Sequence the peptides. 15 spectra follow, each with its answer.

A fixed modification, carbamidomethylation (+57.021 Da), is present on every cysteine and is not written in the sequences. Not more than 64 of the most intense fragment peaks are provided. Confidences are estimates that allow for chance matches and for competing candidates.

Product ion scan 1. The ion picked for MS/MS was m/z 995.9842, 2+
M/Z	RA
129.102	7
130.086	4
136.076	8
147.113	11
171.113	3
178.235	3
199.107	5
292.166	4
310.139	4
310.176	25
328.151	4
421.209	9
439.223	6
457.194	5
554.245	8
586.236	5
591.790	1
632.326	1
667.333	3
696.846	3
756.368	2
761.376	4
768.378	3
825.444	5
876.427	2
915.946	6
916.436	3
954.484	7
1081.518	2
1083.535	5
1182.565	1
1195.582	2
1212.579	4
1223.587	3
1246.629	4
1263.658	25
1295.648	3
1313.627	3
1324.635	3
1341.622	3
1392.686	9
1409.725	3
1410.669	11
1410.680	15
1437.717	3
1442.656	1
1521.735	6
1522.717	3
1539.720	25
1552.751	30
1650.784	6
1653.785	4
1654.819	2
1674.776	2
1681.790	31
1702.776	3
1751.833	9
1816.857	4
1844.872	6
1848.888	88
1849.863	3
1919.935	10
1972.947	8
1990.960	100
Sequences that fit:
1. AAPTEEEPRELTLDEYK, probability 0.99
Modified residues: none; Intensity explained: 80%; Backbone bonds with an ion: 13 of 16; Neutral mass: 1989.954 Da
Assigned peaks: 129.102: y1-H2O | 130.086: y1-NH3 | 136.076: imm Y | 147.113: y1 | 171.113: int PT-CO | 199.107: int PT | 292.166: y2-H2O | 310.139: int PTE-H2O | 310.176: y2 | 328.151: int PTE | 421.209: y3-H2O | 439.223: y3 | 457.194: int PTEE | 554.245: y4 | 586.236: int PTEEE | 632.326: y10^2+ | 667.333: y5 | 696.846: y11^2+ | 761.376: y12^2+ | 768.378: y6 | 876.427: y14^2+ | 915.946: y15-H2O^2+ | 916.436: y15-NH3^2+ | 1223.587: b11 | 1246.629: y10-NH3 | 1263.658: y10 | 1324.635: b12 | 1392.686: y11 | 1409.725: a13 | 1437.717: b13 | 1521.735: y12 | 1552.751: b14 | 1650.784: y13 | 1681.790: b15 | 1751.833: y14 | 1816.857: a16 | 1844.872: b16 | 1848.888: y15 | 1919.935: y16 | 1990.960: p

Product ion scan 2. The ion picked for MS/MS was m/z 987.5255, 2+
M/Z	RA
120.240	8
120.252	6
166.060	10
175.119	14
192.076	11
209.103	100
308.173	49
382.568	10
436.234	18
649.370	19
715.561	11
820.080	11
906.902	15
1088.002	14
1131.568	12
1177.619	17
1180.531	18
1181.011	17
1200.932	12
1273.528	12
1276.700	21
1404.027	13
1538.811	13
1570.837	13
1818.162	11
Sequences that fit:
1. AHVQYVVTEQGIANLFGK, probability 0.90
Modified residues: none; Intensity explained: 52%; Backbone bonds with an ion: 6 of 17; Neutral mass: 1973.036 Da
Assigned peaks: 209.103: b2 | 308.173: b3 | 436.234: b4 | 649.370: y6 | 1177.619: y11 | 1276.700: y12 | 1538.811: y14

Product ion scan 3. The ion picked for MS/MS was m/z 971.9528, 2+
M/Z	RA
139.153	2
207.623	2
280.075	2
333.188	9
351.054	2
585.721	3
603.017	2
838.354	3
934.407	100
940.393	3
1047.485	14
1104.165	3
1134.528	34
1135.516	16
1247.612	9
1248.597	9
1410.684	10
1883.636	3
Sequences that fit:
1. LTSACYLSLPSCAADSAR, probability 0.90
Modified residues: only the fixed ones; Intensity explained: 78%; Backbone bonds with an ion: 6 of 17; Neutral mass: 1941.891 Da
Assigned peaks: 333.188: y3 | 934.407: y9 | 1047.485: y10 | 1134.528: y11 | 1247.612: y12 | 1410.684: y13

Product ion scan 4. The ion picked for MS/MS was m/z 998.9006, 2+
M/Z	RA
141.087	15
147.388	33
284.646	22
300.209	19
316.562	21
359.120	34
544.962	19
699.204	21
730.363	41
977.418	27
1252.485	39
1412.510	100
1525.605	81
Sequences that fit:
1. DGGELLCCDSCPSAYHR, probability 0.90
Modified residues: only the fixed ones; Intensity explained: 68%; Backbone bonds with an ion: 6 of 16; Neutral mass: 1995.787 Da
Assigned peaks: 359.120: b4 | 730.363: y6 | 977.418: y8 | 1252.485: y10 | 1412.510: y11 | 1525.605: y12

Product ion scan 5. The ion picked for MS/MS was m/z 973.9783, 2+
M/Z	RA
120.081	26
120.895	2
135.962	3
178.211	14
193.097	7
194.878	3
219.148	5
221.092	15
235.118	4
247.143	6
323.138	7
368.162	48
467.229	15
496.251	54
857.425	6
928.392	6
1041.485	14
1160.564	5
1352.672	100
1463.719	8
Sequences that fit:
1. GYFVQPTIIETSDPHDK, probability 0.90
Modified residues: none; Intensity explained: 86%; Backbone bonds with an ion: 7 of 16; Neutral mass: 1945.942 Da
Assigned peaks: 120.081: imm F | 193.097: a2 | 219.148: int FV-CO | 221.092: b2 | 235.118: int PH | 247.143: int FV | 368.162: b3 | 467.229: b4 | 496.251: y4 | 928.392: y8 | 1041.485: y9 | 1352.672: y12

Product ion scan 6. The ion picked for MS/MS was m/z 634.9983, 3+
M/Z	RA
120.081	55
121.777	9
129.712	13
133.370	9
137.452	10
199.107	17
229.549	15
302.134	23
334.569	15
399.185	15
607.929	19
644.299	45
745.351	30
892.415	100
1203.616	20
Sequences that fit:
1. VSVTEALPTIFTNEPER, probability 0.90
Modified residues: none; Intensity explained: 73%; Backbone bonds with an ion: 4 of 16; Neutral mass: 1901.973 Da
Assigned peaks: 120.081: imm F | 199.107: int PT | 302.134: int TEA | 644.299: y5 | 745.351: y6 | 892.415: y7 | 1203.616: y10

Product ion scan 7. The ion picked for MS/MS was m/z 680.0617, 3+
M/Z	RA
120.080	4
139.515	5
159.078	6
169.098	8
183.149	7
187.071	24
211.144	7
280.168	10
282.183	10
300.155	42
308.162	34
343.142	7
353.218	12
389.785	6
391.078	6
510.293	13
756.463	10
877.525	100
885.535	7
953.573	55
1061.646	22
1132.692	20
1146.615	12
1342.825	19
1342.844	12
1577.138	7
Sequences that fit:
1. DALLDPAPLAALPLLHELR, probability 0.90
Modified residues: none; Intensity explained: 59%; Backbone bonds with an ion: 6 of 18; Neutral mass: 2037.163 Da
Assigned peaks: 159.078: a2 | 169.098: int PA | 183.149: int PL-CO | 187.071: b2 | 211.144: int PL | 282.183: int APL | 300.155: b3 | 353.218: int APLA | 877.525: y7 | 1061.646: y9 | 1132.692: y10 | 1342.825: y12

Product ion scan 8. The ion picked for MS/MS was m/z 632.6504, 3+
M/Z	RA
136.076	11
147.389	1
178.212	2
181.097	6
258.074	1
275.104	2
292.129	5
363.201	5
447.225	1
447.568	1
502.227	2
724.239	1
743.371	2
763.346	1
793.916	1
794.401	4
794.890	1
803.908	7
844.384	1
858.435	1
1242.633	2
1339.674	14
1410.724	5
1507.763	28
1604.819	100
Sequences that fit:
1. YQPPAPASNARPPADSTR, probability 0.90
Modified residues: none; Intensity explained: 87%; Backbone bonds with an ion: 7 of 17; Neutral mass: 1894.929 Da
Assigned peaks: 136.076: imm Y | 275.104: b2-NH3 | 292.129: b2 | 363.201: y3 | 743.371: y7 | 793.916: y16-H2O^2+ | 794.401: y16-NH3^2+ | 858.435: y17-NH3^2+ | 1242.633: y12 | 1339.674: y13 | 1410.724: y14 | 1507.763: y15 | 1604.819: y16

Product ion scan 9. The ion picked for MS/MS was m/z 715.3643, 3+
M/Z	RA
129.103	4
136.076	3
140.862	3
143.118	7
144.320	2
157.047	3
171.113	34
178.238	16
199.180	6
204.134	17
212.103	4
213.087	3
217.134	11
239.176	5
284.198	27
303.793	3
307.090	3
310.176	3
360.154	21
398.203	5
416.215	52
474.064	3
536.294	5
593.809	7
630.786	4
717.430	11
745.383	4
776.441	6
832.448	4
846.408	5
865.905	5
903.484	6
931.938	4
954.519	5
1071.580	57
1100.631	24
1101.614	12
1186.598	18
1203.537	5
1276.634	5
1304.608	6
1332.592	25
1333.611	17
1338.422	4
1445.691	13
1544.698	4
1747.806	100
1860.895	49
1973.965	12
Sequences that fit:
1. VALLGGGRPWSMSSSLEPDGK, probability 0.90
Modified residues: none; Intensity explained: 49%; Backbone bonds with an ion: 6 of 20; Neutral mass: 2143.071 Da
Assigned peaks: 129.103: y1-H2O | 143.118: a2 | 171.113: b2 | 204.134: y2 | 213.087: int PD | 284.198: b3 | 398.203: y4-H2O | 416.215: y4 | 745.383: y7 | 865.905: y17-NH3^2+ | 1747.806: y17 | 1860.895: y18 | 1973.965: y19

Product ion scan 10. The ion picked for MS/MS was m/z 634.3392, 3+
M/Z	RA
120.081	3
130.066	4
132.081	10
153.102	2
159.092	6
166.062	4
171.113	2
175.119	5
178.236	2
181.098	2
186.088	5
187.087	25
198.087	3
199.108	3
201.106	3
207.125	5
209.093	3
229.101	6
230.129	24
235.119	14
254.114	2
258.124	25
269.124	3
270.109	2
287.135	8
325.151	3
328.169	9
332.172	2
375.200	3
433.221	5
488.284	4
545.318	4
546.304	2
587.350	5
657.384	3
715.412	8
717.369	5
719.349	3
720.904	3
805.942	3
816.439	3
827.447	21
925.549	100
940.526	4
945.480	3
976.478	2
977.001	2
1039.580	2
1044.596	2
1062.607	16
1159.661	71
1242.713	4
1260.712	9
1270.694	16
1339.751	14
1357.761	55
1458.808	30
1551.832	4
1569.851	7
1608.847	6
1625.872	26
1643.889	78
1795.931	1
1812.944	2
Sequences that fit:
1. AWGQTPTPHPLQVIAER, probability 0.99
Modified residues: none; Intensity explained: 76%; Backbone bonds with an ion: 12 of 16; Neutral mass: 1899.996 Da
Assigned peaks: 159.092: imm W | 171.113: int TP-CO | 175.119: y1 | 181.098: int TP-H2O | 186.088: int GQ | 199.108: int TP | 207.125: int PH-CO | 230.129: a2 | 235.119: int PH | 258.124: b2 | 287.135: y2-NH3 | 332.172: int PHP | 375.200: y3 | 433.221: int PTPH | 488.284: y4 | 587.350: y5 | 715.412: y6 | 720.904: y13-H2O^2+ | 925.549: y8 | 1044.596: y9-H2O | 1062.607: y9 | 1159.661: y10 | 1260.712: y11 | 1339.751: y12-H2O | 1357.761: y12 | 1458.808: y13 | 1569.851: y14-NH3 | 1625.872: y15-H2O | 1643.889: y15 | 1812.944: y16-NH3

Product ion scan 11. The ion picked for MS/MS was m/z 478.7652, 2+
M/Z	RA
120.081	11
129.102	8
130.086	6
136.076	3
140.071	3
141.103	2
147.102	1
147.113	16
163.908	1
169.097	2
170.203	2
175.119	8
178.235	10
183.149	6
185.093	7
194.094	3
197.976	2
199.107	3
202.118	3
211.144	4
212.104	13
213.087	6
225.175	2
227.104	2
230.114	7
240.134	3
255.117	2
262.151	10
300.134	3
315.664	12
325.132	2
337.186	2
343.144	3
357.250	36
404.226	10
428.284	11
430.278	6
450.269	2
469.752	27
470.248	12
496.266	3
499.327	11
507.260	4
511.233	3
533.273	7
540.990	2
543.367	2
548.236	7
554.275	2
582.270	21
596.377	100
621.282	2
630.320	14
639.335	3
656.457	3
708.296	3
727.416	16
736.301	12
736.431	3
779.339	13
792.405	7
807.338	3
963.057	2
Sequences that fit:
1. QTMPAAPIK, probability 0.99
Modified residues: none; Intensity explained: 58%; Backbone bonds with an ion: 6 of 8; Neutral mass: 955.516 Da
Assigned peaks: 129.102: y1-H2O | 130.086: y1-NH3 | 141.103: int PA-CO | 147.113: y1 | 169.097: int PA | 183.149: int PI-CO | 202.118: a2 | 211.144: int PI | 212.104: b2-H2O | 213.087: b2-NH3 | 230.114: b2 | 240.134: int PAA | 337.186: int PAAP | 343.144: b3-H2O | 357.250: y3 | 428.284: y4 | 450.269: int PAAPI | 470.248: p-NH3^2+ | 499.327: y5 | 511.233: b5-H2O | 582.270: b6-H2O | 596.377: y6 | 727.416: y7 | 792.405: b8-H2O

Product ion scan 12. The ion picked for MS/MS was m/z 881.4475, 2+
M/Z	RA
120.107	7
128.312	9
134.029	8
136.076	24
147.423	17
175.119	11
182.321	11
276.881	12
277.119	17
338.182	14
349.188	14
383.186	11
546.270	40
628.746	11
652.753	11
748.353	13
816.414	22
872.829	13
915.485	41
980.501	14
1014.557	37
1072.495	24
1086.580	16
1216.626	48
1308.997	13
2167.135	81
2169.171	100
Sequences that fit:
1. [-17.0265]-QSPLHMAVVGGWAAGAAR, probability 0.90
Modified residues: cyclisation to pyroglutamate on the N-terminus; Intensity explained: 33%; Backbone bonds with an ion: 5 of 17; Neutral mass: 1760.880 Da
Assigned peaks: 175.119: y1 | 546.270: b5 | 748.353: b7 | 816.414: y9 | 915.485: y10 | 1014.557: y11 | 1216.626: y13

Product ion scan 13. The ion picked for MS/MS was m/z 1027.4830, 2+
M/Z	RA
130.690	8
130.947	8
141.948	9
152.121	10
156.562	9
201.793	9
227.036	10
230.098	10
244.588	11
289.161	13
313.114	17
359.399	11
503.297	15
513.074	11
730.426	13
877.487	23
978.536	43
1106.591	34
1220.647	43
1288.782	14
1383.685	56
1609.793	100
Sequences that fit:
1. DTNNPEYNQTFNLTINR, probability 0.99
Modified residues: none; Intensity explained: 75%; Backbone bonds with an ion: 9 of 16; Neutral mass: 2052.951 Da
Assigned peaks: 289.161: y2 | 313.114: b3-H2O | 503.297: y4 | 730.426: y6 | 877.487: y7 | 978.536: y8 | 1106.591: y9 | 1220.647: y10 | 1383.685: y11 | 1609.793: y13

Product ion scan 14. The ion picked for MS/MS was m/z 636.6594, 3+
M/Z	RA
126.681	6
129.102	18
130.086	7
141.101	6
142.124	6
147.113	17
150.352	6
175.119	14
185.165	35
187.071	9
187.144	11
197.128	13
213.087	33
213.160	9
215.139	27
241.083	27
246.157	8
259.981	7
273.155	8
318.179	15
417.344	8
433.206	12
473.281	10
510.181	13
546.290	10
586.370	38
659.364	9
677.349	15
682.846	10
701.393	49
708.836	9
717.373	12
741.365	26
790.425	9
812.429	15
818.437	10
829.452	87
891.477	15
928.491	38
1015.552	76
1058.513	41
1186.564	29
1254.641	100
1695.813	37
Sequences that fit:
1. IVDVHAGGMHTIALDSSGK, probability 0.90
Modified residues: none; Intensity explained: 22%; Backbone bonds with an ion: 7 of 18; Neutral mass: 1906.956 Da
Assigned peaks: 129.102: y1-H2O | 130.086: y1-NH3 | 147.113: y1 | 185.165: a2 | 213.160: b2 | 273.155: y3-H2O | 318.179: b6^2+ | 677.349: y7 | 741.365: y15^2+ | 790.425: y8 | 891.477: y9 | 1695.813: y17

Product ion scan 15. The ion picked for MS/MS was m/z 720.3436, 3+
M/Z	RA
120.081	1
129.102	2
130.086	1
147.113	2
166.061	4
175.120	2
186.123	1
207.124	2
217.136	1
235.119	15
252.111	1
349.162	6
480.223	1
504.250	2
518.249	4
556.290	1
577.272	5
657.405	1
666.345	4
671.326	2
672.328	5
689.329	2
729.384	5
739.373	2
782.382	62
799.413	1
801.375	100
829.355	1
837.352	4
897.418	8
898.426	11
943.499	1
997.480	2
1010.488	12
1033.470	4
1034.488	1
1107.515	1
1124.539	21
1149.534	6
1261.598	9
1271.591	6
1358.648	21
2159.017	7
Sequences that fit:
1. ELRDTADPHNIDPEAYFR, probability 0.90
Modified residues: none; Intensity explained: 85%; Backbone bonds with an ion: 8 of 17; Neutral mass: 2158.009 Da
Assigned peaks: 120.081: imm F | 175.120: y1 | 207.124: int PH-CO | 235.119: int PH | 252.111: int HN | 349.162: int PHN | 480.223: int HNID | 518.249: b9^2+ | 556.290: y4 | 577.272: int PHNID | 671.326: y11-NH3^2+ | 689.329: b12^2+ | 782.382: y6 | 801.375: b7 | 897.418: y7 | 898.426: b8 | 1010.488: y8 | 1107.515: y9-NH3 | 1124.539: y9 | 1149.534: b10 | 1261.598: y10 | 1358.648: y11 | 2159.017: p

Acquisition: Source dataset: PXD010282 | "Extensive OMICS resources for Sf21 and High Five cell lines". The study's record names Spodoptera frugiperda and Trichoplusia ni. Cell pellets lysed by sonication in RapiGest, reduced/alkylated, TCA precipitated, LysC/trypsin digested, HLB desalted, offline high-pH RP fractionation into 10 pooled fractions; nanoLC-MS/MS DDA HCD on Orbitrap Fusion Lumos. Proteins were proteolysed with trypsin. The software merged each recognised isotope cluster into one peak at charge 1.